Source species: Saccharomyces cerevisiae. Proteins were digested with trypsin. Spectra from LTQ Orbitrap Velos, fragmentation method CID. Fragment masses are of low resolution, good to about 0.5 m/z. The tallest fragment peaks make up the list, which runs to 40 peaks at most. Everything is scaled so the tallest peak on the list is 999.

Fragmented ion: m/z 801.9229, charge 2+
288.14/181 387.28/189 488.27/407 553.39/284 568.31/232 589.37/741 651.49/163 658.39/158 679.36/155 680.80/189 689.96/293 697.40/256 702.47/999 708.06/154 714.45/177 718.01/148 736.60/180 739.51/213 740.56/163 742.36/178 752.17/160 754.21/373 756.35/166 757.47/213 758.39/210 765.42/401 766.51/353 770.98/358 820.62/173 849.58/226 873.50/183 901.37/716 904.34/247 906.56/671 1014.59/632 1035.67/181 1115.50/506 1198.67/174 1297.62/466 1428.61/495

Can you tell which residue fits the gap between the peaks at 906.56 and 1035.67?
It works out to 129.11, which fits glutamate (E) (residue mass 129.04).

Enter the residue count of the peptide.
14 amino acid residues.

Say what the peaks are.
288.14 = y2+; 387.28 = y3+; 488.27 = y4+; 589.37 = y5+; 702.47 = y6+; 849.58 = y7+; 906.56 = y8+; 1035.67 = y9+; 689.96 = y12++; 568.31 = b5+; 697.40 = b6+; 754.21 = b7+; 901.37 = b8+; 1014.59 = b9+; 1115.50 = b10+; 1428.61 = b13+; 679.36 = b6-H2O+; 1198.67 = b11-H2O+; 1297.62 = b12-H2O+

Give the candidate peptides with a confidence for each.
[Gln->pyro-Glu]-QILDDEGFLTTVIR
Certainty: high, 99%

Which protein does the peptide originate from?
Polyphosphatidylinositol phosphatase INP53 (INP53, Q12271), residues 205 to 218.